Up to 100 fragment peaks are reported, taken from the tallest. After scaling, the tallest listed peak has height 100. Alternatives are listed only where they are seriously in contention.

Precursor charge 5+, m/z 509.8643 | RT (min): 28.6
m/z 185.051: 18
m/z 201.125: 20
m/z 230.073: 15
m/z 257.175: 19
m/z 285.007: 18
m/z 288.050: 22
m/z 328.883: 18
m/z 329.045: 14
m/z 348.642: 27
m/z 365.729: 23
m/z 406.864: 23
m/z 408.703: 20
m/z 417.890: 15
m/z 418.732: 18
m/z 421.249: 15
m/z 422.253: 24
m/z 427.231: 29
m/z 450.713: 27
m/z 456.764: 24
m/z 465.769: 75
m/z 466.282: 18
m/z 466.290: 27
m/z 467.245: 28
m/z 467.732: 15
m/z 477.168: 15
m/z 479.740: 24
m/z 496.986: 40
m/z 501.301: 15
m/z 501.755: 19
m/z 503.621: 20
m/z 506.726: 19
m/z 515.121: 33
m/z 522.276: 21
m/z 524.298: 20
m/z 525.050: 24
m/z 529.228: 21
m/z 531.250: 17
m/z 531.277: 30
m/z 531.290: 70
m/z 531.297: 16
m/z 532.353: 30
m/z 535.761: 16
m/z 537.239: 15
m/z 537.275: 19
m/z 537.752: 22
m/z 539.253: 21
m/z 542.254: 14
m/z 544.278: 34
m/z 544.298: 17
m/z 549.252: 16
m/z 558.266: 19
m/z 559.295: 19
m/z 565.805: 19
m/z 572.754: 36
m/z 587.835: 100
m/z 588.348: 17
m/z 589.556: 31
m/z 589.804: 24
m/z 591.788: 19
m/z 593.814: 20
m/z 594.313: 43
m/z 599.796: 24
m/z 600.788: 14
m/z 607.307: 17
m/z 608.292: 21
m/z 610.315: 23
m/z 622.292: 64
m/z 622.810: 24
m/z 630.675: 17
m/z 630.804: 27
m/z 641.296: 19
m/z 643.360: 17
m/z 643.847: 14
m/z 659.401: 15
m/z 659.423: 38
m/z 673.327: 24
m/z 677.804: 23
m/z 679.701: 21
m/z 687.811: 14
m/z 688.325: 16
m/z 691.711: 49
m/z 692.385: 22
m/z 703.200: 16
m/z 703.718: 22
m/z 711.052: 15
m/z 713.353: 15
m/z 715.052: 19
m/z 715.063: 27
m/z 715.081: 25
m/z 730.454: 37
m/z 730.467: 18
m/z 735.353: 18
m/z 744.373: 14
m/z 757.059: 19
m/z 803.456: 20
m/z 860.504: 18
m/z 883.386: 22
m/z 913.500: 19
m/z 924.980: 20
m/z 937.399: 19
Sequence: [+42.0106]-MDNAGKEREAVQLMAEAEKRVK, 90%
Error: +2.5 ppm
Share of listed intensity explained: 27%
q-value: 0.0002
From protein: Beta-soluble NSF attachment protein (Napb, P28663)
Position in protein: 1-22
Protein's organism: Mus musculus
Residues the ladder does not order: M1-N3, A4-E9, A15-E16, E18-K22
Marked peaks:
* 587.835 = y10^2+
* 465.769 = y8^2+
* 531.290 = y9^2+
* 622.292 = b11^2+
* 659.423 = y5
* 730.454 = y6
* 572.754 = b10^2+
* 715.063 = y19^3+
* 456.764 = y8-H2O^2+
* 365.729 = y6^2+
* 677.804 = b12-NH3^2+
* 692.385 = y12-H2O^2+
* 539.253 = b14^3+
* 913.500 = y8-NH3
* 257.175 = y4-NH3^2+
* 643.360 = y11-NH3^2+
* 537.239 = b9^2+
* 421.249 = y7-H2O^2+

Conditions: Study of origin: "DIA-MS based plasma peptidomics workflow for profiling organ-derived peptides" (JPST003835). This sample is of Mus musculus origin. The spectra come from peptides that were not subjected to protease digestion. The mass spectrometer was timsTOF HT.